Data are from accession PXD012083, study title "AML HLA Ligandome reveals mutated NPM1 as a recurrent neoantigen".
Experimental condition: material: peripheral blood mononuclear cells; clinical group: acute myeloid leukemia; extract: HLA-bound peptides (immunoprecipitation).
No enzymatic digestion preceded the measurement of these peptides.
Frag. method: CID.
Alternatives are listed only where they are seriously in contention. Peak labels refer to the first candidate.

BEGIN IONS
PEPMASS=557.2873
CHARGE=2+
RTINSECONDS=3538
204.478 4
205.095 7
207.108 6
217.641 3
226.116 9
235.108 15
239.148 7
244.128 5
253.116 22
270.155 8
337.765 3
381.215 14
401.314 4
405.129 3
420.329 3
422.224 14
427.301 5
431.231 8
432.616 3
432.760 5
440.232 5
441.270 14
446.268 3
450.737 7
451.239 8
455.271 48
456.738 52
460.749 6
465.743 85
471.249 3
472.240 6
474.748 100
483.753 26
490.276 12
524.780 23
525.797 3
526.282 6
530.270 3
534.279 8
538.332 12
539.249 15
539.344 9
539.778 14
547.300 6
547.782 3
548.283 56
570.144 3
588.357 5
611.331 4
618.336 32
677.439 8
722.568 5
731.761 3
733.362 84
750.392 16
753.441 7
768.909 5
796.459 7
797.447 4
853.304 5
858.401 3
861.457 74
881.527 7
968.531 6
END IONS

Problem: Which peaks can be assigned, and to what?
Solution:
253.116	y2
381.215	y3
858.401	y8
490.276	b4
547.300	b5
618.336	b6
733.362	b7
861.457	b8
431.231	b8 2+
474.748	b9 2+
235.108	y2-H2O
239.148	b2-NH3
530.270	b5-NH3
422.224	b8-H2O 2+
465.743	b9-H2O 2+
548.283	p-H2O 2+
244.128	DK internal

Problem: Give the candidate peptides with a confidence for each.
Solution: VRFSGADKSF (near certain, 99%)

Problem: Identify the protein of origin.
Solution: Zinc finger MYM-type protein 4 (ZMYM4, Q5VZL5), residues 742 to 751.